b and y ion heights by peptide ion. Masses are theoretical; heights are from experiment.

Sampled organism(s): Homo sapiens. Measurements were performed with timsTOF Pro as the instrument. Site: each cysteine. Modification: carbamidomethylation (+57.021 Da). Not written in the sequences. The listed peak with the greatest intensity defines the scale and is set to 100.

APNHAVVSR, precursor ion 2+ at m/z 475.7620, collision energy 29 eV
283.14|100 (b3)
361.22|44 (y3)
420.20|58 (b4)
460.29|69 (y4)
491.24|34 (b5)
531.32|48 (y5)
668.38|41 (y6)
782.43|86 (y7)
879.48|67 (y8)

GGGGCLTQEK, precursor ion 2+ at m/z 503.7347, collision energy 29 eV
389.12|88 (b5)
404.21|64 (y3)
502.21|70 (b6)
505.26|100 (y4)
618.35|66 (y5)
778.38|27 (y6)
835.40|60 (y7)
892.42|81 (y8)

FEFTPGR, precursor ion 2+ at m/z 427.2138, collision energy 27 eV
232.14|33 (y2)
329.19|57 (y3)
430.24|17 (y4)
577.31|100 (y5)
706.35|30 (y6)

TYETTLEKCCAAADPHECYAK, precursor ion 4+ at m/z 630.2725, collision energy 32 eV
381.21|100 (y3)
394.16|56 (b3)
404.18|72 (y6++)
452.70|76 (y7++)
495.21|66 (b4)
541.24|47 (y4)
670.29|40 (y5)
776.80|57 (y13++)
807.35|37 (y6)
840.85|15 (y14++)
904.40|66 (y7)
1019.43|69 (y8)

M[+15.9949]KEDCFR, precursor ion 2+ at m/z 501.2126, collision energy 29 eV
405.18|16 (b3)
482.22|45 (y3)
597.24|80 (y4)
726.29|100 (y5)
827.31|11 (b6)
854.38|33 (y6)

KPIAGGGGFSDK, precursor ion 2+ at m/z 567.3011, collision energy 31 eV
349.17|25 (y3)
496.24|100 (y4)
553.26|14 (y5)
610.28|31 (y6)
638.36|29 (b8)
724.33|54 (y8)
795.36|24 (y9)
872.46|16 (b10)
908.45|58 (y10)
1005.50|40 (y11)

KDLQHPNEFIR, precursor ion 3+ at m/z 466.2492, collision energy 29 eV
243.14|23 (b4++)
357.21|43 (b3)
456.74|14 (y7++)
577.31|29 (y9++)
622.33|31 (b5)
678.36|53 (y5)
775.41|100 (y6)
912.47|19 (y7)
1040.53|32 (y8)

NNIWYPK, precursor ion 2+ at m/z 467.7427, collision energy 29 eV
244.17|70 (y2)
407.23|78 (y3)
593.31|100 (y4)
706.39|46 (y5)
820.44|64 (y6)

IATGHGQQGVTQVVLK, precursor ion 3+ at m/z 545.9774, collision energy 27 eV
359.27|59 (y3)
458.33|47 (y4)
586.39|55 (y5)
647.37|52 (y12++)
665.34|44 (b7)
687.44|73 (y6)
726.40|70 (y14++)
761.92|100 (y15++)
786.51|51 (y7)
793.40|16 (b8)
843.53|33 (y8)
850.42|41 (b9)
949.48|27 (b10)
971.59|54 (y9)
1050.53|31 (b11)

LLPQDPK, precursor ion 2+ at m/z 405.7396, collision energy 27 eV
244.17|100 (y2)
359.19|76 (y3)
452.29|44 (b4)
487.25|29 (y4)
584.30|39 (y5)
697.39|47 (y6)

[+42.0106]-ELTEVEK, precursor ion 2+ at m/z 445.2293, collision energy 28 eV
276.16|49 (y2)
375.22|100 (y3)
386.19|62 (b3)
504.27|58 (y4)
605.31|59 (y5)
718.40|98 (y6)